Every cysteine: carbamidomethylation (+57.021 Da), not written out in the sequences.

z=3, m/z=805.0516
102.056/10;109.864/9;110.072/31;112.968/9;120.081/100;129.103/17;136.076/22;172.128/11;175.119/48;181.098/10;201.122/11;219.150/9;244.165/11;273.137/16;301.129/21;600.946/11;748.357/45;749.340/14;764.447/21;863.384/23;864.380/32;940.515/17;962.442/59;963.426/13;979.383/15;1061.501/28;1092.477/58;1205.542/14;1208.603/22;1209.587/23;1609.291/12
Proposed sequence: HYYQNTN(deam)GIIFVVDSNDKER, probability 65%; HYYQN(deam)TNGIIFVVDSNDKER, probability 15%; HYYQ(deam)NTNGIIFVVDSNDKER, probability 10%
These differ only in where the modification sits.
Assignments, assuming the first:
102.056/10 = E immonium;109.864/9 = ?;110.072/31 = H immonium;112.968/9 = ?;120.081/100 = F immonium;129.103/17 = ?;136.076/22 = Y immonium;172.128/11 = ?;175.119/48 = y1;181.098/10 = ?;201.122/11 = ?;219.150/9 = ?;244.165/11 = ?;273.137/16 = a2;301.129/21 = b2;600.946/11 = ?;748.357/45 = y6;749.340/14 = ?;764.447/21 = ?;863.384/23 = y7;864.380/32 = ?;940.515/17 = ?;962.442/59 = y8;963.426/13 = ?;979.383/15 = b8;1061.501/28 = ?;1092.477/58 = b9;1205.542/14 = b10;1208.603/22 = y10;1209.587/23 = ?;1609.291/12 = ?

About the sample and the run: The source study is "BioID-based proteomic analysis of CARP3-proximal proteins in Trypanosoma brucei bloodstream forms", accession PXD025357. Taxonomy: Trypanosoma brucei. Proteolytic enzyme: trypsin. Analysis was carried out on Q Exactive. Note that fragments of known charge are reported as if singly charged.